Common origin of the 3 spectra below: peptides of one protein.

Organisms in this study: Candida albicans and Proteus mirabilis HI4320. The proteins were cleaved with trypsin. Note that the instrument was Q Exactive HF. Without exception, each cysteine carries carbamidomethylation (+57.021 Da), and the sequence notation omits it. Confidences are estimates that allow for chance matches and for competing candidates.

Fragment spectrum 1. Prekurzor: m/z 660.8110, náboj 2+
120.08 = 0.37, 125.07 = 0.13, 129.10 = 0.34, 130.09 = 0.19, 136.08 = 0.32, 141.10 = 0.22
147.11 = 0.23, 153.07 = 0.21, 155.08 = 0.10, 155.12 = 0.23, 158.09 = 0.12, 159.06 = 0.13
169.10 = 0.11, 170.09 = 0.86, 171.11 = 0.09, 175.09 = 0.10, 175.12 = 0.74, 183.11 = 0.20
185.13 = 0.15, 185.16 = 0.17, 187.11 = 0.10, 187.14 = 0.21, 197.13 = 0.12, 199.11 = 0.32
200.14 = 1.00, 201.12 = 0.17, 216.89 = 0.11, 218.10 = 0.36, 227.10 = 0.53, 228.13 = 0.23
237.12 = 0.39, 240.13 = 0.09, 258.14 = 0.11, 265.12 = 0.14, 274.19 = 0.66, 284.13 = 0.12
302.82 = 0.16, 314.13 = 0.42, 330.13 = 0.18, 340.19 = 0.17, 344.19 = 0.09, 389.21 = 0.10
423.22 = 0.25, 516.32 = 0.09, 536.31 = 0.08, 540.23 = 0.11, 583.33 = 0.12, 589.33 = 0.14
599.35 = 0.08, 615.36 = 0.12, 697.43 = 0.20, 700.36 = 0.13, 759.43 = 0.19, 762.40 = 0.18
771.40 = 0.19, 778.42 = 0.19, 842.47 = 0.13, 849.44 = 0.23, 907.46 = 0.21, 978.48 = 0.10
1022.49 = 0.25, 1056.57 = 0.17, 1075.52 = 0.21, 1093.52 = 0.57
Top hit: NMPESPEIFEK, probability 99%
Fragment assignments: 120.08 immonium F; 129.10 y1-H2O; 130.09 y1-NH3; 147.11 y1; 218.10 a2; 258.14 y2-H2O; 423.22 y3; 536.31 y4; 762.40 y6; 849.44 y7; 978.48 y8; 1075.52 y9
Probable second peptide in the scan: NIADEYQQALR, 2+, precursor 660.83. Ions: 175.12 y1; 228.13 b2; 615.36 y5; 778.42 y6; 907.46 y7; 1022.49 y8; 1093.52 y9

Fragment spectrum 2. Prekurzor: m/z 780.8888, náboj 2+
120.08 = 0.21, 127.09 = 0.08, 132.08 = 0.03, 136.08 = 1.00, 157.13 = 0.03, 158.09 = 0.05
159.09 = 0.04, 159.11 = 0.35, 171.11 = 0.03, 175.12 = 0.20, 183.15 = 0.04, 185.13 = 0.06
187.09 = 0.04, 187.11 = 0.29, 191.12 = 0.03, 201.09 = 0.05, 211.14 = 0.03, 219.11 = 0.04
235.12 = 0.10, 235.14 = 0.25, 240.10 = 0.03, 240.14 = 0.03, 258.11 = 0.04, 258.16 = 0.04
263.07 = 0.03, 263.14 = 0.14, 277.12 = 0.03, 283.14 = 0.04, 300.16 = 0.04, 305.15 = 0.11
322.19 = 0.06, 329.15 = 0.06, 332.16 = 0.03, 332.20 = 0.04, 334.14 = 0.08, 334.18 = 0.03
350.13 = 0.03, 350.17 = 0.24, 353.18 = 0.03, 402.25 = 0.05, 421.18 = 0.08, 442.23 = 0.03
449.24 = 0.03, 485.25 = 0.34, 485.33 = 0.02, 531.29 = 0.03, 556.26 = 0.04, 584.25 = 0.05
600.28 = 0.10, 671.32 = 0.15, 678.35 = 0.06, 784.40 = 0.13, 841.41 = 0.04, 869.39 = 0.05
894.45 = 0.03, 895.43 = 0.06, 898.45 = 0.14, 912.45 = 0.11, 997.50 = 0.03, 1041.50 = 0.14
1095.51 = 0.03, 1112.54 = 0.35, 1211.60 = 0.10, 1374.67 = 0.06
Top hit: SVYVAEQLADYFR, probability 99%
Fragment assignments: 120.08 immonium F; 136.08 immonium Y; 157.13 int(LA-CO); 158.09 y1-NH3; 159.11 a2; 171.11 int(VA); 175.12 y1; 185.13 int(LA); 187.11 b2; 201.09 int(AE); 235.14 int(VY-CO); 240.10 int(EQ-H2O); 258.11 int(EQ); 263.14 int(VY); 300.16 int(VAE); 322.19 y2; 329.15 int(AEQ); 332.16 b3-H2O; 334.18 int(YVA); 350.17 b3; 442.23 int(AEQL); 449.24 b4; 485.25 y3; 600.28 y4; 671.32 y5; 784.40 y6; 894.45 y7-H2O; 895.43 y7-NH3; 912.45 y7; 1041.50 y8; 1095.51 y9-NH3; 1112.54 y9; 1211.60 y10; 1374.67 y11
Probable second peptide in the scan: VWPHADYPLM(+15.99)DVGYFELNR, 3+, precursor 780.04. Ions: 402.25 y3; 531.29 y4; 869.39 b7; 898.45 y7

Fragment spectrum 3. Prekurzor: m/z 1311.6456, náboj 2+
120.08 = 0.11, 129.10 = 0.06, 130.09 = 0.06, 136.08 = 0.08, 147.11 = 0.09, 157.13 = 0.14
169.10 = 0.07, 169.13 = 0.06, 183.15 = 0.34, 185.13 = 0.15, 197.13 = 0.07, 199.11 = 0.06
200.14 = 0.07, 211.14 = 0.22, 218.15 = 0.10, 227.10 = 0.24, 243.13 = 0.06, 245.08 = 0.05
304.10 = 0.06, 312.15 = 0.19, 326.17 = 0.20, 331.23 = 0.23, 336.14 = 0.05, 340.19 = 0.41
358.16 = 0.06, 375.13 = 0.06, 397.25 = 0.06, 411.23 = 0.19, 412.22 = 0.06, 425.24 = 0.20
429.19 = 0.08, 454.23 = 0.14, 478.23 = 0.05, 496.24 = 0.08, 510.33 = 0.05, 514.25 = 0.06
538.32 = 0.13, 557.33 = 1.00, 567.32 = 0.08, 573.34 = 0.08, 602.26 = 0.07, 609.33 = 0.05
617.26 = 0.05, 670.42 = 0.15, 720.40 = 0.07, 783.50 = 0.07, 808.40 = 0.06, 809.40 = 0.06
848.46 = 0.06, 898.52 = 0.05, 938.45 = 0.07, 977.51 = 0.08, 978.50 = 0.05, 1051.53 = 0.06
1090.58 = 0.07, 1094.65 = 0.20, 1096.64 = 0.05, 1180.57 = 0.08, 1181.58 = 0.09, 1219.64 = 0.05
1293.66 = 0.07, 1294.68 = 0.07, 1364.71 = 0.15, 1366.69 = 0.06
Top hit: ALEDMGFYCVDNLPVDLLPELAK, probability 99%
Fragment assignments: 120.08 immonium F; 129.10 y1-H2O; 130.09 y1-NH3; 136.08 immonium Y; 147.11 y1; 157.13 a2; 185.13 b2; 200.14 y2-H2O; 218.15 y2; 304.10 int(DMG); 312.15 int(PVD); 331.23 y3; 336.14 int(MGF); 340.19 int(LPE); 358.16 int(LED); 375.13 int(CVD); 411.23 int(PELA); 425.24 int(LPVD); 429.19 b4; 538.32 int(PVDLL); 557.33 y5; 617.26 b6; 670.42 y6; 783.50 y7; 848.46 y15^2; 898.52 y8; 1094.65 y10

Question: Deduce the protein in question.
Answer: RNase adapter protein RapZ (rapZ, Q9ZA87, Proteus mirabilis).

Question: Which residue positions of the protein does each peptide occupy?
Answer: ALEDMGFYCVDNLPVDLLPELAK (20-42), NMPESPEIFEK (60-70), SVYVAEQLADYFR (255-267).

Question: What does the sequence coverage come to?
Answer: That is 47 of 284 residues, so 17%.